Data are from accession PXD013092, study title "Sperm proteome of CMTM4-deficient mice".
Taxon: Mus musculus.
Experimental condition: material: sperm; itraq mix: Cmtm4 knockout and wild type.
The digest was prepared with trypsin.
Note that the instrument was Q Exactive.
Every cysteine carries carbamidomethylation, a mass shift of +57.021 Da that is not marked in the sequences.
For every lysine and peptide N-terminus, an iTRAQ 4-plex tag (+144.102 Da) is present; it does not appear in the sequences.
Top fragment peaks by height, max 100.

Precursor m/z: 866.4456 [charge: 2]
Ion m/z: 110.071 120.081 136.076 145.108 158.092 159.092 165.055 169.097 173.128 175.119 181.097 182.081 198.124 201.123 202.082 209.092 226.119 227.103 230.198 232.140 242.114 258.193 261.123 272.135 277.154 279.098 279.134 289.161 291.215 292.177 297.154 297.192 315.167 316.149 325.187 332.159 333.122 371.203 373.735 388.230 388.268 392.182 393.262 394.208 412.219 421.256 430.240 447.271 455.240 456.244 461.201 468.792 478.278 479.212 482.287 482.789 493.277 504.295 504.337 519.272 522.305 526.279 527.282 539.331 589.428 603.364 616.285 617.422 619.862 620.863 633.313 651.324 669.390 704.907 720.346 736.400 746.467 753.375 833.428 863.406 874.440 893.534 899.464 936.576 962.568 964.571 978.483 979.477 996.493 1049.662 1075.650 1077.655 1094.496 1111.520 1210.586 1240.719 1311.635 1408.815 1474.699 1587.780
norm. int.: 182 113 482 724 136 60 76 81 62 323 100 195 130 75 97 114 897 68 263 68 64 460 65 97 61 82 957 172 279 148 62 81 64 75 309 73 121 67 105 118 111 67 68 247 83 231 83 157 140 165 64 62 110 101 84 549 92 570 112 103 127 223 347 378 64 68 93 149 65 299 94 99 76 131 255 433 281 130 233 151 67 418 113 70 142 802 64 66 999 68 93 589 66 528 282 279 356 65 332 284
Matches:
1. LYTVDYLSNMVGGR - firm, 99%
Mods: only the fixed ones
Molecular formula: C74[13C]3H122N19[15N]O23S
Calculated monoisotopic mass: 1730.8783 Da
Error: -1.0 ppm
Explained intensity: 41%
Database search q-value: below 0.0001
Source protein: Bleomycin hydrolase (Blmh, Q8R016)
Protein positions: 283-296
Peak annotations:
Imm-Y: 136.076
cleaved tag: 145.108
y1-NH3: 158.092
y1: 175.119
a1: 230.198
y2: 232.140
b1: 258.193
y3-NH3: 272.135
y3: 289.161
int LSN-H2O: 297.154
int LSN: 315.167
int TVD: 316.149
int SNM: 333.122
y4-NH3: 371.203
y4: 388.230
int DYL: 392.182
a2: 393.262
b2: 421.256
int YTVD: 479.212
b3-H2O: 504.295
y5: 519.272
b3: 522.305
b4-H2O: 603.364
y6-NH3: 616.285
y6: 633.313
y7: 720.346
b5: 736.400
y8: 833.428
b6: 899.464
y9-H2O: 978.483
y9: 996.493
y10-NH3: 1094.496
y10: 1111.520
y11: 1210.586
y12: 1311.635
y13: 1474.699